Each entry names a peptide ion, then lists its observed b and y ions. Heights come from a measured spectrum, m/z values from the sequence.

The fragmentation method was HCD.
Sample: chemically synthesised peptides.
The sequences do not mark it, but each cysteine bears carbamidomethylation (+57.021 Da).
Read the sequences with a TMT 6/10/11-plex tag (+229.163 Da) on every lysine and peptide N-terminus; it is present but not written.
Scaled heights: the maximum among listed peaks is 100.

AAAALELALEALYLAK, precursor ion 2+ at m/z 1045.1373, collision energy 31
{"mz": 301.207, "i": 44} b1
{"mz": 372.244, "i": 47} b2
{"mz": 376.276, "i": 87} y1
{"mz": 443.282, "i": 65} b3
{"mz": 447.313, "i": 76} y2
{"mz": 514.319, "i": 66} b4
{"mz": 560.397, "i": 56} y3
{"mz": 627.403, "i": 75} b5
{"mz": 723.460, "i": 60} y4
{"mz": 756.445, "i": 100} b6
{"mz": 836.544, "i": 40} y5
{"mz": 869.529, "i": 53} b7
{"mz": 907.581, "i": 34} y6
{"mz": 940.567, "i": 50} b8
{"mz": 1036.624, "i": 46} y7
{"mz": 1053.651, "i": 23} b9
{"mz": 1149.708, "i": 26} y8
{"mz": 1182.693, "i": 25} b10

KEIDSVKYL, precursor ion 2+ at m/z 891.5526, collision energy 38
{"mz": 472.794, "i": 8} b4++
{"mz": 516.310, "i": 6} b5++
{"mz": 587.428, "i": 34} b1
{"mz": 652.423, "i": 38} y3
{"mz": 716.471, "i": 35} b2
{"mz": 744.474, "i": 93} b7++
{"mz": 751.492, "i": 9} y4
{"mz": 826.005, "i": 38} b8++
{"mz": 829.555, "i": 15} b3
{"mz": 838.524, "i": 81} y5
{"mz": 944.582, "i": 100} b4
{"mz": 953.551, "i": 16} y6
{"mz": 1031.614, "i": 24} b5
{"mz": 1066.635, "i": 16} y7
{"mz": 1130.682, "i": 26} b6
{"mz": 1195.677, "i": 18} y8

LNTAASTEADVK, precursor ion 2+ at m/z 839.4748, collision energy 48
{"mz": 343.254, "i": 100} b1
{"mz": 376.276, "i": 70} y1
{"mz": 457.297, "i": 96} b2
{"mz": 475.344, "i": 63} y2
{"mz": 558.345, "i": 61} b3
{"mz": 590.371, "i": 9} y3
{"mz": 629.382, "i": 42} b4
{"mz": 661.408, "i": 7} y4
{"mz": 700.419, "i": 21} b5
{"mz": 787.451, "i": 8} b6
{"mz": 790.451, "i": 2} y5
{"mz": 888.499, "i": 3} b7
{"mz": 978.531, "i": 2} y7
{"mz": 1017.541, "i": 2} b8
{"mz": 1203.605, "i": 2} b10

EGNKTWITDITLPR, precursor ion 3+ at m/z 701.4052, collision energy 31
{"mz": 175.119, "i": 7} y1
{"mz": 272.172, "i": 10} y2
{"mz": 359.213, "i": 7} b1
{"mz": 385.256, "i": 3} y3
{"mz": 416.234, "i": 1} b2
{"mz": 444.271, "i": 8} b4++
{"mz": 486.303, "i": 4} y4
{"mz": 494.795, "i": 14} b5++
{"mz": 530.277, "i": 2} b3
{"mz": 587.835, "i": 28} b6++
{"mz": 599.388, "i": 54} y5
{"mz": 644.377, "i": 24} b7++
{"mz": 694.901, "i": 7} b8++
{"mz": 714.414, "i": 5} y6
{"mz": 752.414, "i": 100} b9++
{"mz": 786.969, "i": 3} y11++
{"mz": 808.956, "i": 12} b10++
{"mz": 815.462, "i": 17} y7
{"mz": 843.991, "i": 2} y12++
{"mz": 859.480, "i": 24} b11++
{"mz": 872.501, "i": 13} y13++
{"mz": 916.022, "i": 11} b12++
{"mz": 928.546, "i": 12} y8
{"mz": 964.548, "i": 7} b13++
{"mz": 1114.625, "i": 7} y9
{"mz": 1215.673, "i": 4} y10

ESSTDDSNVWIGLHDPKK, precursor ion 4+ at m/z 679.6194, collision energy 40
{"mz": 359.213, "i": 9} b1
{"mz": 361.562, "i": 6} y5+++
{"mz": 376.276, "i": 29} y1
{"mz": 415.797, "i": 100} y3++
{"mz": 418.264, "i": 3} y7+++
{"mz": 446.245, "i": 6} b2
{"mz": 455.959, "i": 2} y8+++
{"mz": 473.310, "i": 18} y4++
{"mz": 533.277, "i": 11} b3
{"mz": 541.840, "i": 16} y5++
{"mz": 598.382, "i": 6} y6++
{"mz": 626.893, "i": 31} y7++
{"mz": 634.325, "i": 10} b4
{"mz": 683.435, "i": 18} y8++
{"mz": 733.534, "i": 2} y2
{"mz": 749.352, "i": 20} b5
{"mz": 776.474, "i": 11} y9++
{"mz": 830.586, "i": 30} y3
{"mz": 864.378, "i": 29} b6
{"mz": 926.546, "i": 2} y12++
{"mz": 945.613, "i": 5} y4
{"mz": 951.410, "i": 16} b7
{"mz": 1065.453, "i": 37} b8
{"mz": 1082.672, "i": 2} y5
{"mz": 1164.522, "i": 13} b9
{"mz": 1350.601, "i": 1} b10

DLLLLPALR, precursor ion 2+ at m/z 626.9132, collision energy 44
{"mz": 175.119, "i": 91} y1
{"mz": 288.203, "i": 7} y2
{"mz": 345.197, "i": 79} b1
{"mz": 359.240, "i": 2} y3
{"mz": 456.293, "i": 33} y4
{"mz": 458.281, "i": 60} b2
{"mz": 569.377, "i": 12} y5
{"mz": 571.365, "i": 100} b3
{"mz": 682.461, "i": 12} y6
{"mz": 684.449, "i": 80} b4
{"mz": 795.545, "i": 10} y7
{"mz": 797.533, "i": 29} b5
{"mz": 894.586, "i": 1} b6
{"mz": 908.629, "i": 29} y8
{"mz": 965.623, "i": 2} b7

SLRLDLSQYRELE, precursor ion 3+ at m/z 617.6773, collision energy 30
{"mz": 148.060, "i": 10} y1
{"mz": 261.145, "i": 4} y2
{"mz": 293.697, "i": 7} b3++
{"mz": 350.239, "i": 2} b4++
{"mz": 407.753, "i": 100} b5++
{"mz": 464.295, "i": 7} b6++
{"mz": 571.840, "i": 8} b8++
{"mz": 653.372, "i": 6} b9++
{"mz": 709.352, "i": 6} y5
{"mz": 837.410, "i": 3} y6
{"mz": 924.442, "i": 12} y7
{"mz": 1037.526, "i": 25} y8

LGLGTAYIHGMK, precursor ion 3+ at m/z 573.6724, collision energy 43
{"mz": 343.254, "i": 18} b1
{"mz": 351.202, "i": 32} y4++
{"mz": 376.276, "i": 45} y1
{"mz": 400.276, "i": 15} b2
{"mz": 507.316, "i": 24} y2
{"mz": 513.360, "i": 19} b3
{"mz": 564.338, "i": 100} y3
{"mz": 570.381, "i": 22} b4
{"mz": 671.429, "i": 53} b5
{"mz": 701.397, "i": 32} y4
{"mz": 742.466, "i": 83} b6
{"mz": 905.529, "i": 41} b7
{"mz": 1018.613, "i": 7} b8